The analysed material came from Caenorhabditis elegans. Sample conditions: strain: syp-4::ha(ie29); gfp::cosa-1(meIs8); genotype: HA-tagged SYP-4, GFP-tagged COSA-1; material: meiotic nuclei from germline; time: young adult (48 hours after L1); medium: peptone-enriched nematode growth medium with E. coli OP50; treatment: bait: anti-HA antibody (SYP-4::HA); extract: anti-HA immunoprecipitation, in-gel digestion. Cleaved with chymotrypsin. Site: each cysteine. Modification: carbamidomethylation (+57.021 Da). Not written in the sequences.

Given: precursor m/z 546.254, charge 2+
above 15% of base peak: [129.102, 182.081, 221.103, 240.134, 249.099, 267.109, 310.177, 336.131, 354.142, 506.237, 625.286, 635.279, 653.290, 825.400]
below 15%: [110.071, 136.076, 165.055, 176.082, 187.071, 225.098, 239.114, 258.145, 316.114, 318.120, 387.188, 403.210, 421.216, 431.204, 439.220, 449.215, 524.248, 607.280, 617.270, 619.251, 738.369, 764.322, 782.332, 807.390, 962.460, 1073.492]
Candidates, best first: {"EHSLGEEKY": "confident, 99%"}
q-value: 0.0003 | Taxon: Caenorhabditis elegans | Order not shown by the fragments: none
Fragment ions: 110.071 (immonium H); 136.076 (immonium Y); 182.081 (y1); 187.071 (internal GE); 225.098 (internal HS); 239.114 (a2); 240.134 (internal EK-H2O); 249.099 (b2-H2O); 258.145 (internal EK); 267.109 (b2); 310.177 (y2); 316.114 (internal GEE); 336.131 (b3-H2O); 354.142 (b3); 387.188 (internal EEK); 439.220 (y3); 449.215 (b4-H2O); 506.237 (b5-H2O); 524.248 (b5); 625.286 (y5); 635.279 (b6-H2O); 653.290 (b6); 738.369 (y6); 764.322 (b7-H2O); 782.332 (b7); 807.390 (y7-H2O); 825.400 (y7); 962.460 (y8)